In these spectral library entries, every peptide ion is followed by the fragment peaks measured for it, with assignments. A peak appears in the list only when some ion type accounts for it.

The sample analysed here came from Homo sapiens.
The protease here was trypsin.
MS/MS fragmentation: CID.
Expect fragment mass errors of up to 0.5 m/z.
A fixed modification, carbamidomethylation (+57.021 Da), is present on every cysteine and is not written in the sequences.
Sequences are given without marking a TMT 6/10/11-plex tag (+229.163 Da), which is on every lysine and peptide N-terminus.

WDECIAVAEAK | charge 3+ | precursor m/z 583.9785
324.23 11 y4++
376.27 100 y1+
409.17 12 y6++
447.30 51 y2+
448.44 9 y2+ iso1
467.63 22 b5++
502.91 71 b6++
552.45 89 b7++
576.21 44 y3+
652.46 49 b9++
687.97 75 b10++
803.24 25 b4-NH3+
1004.41 20 b6+
1005.25 12 b6+ iso1
Match probability: 99%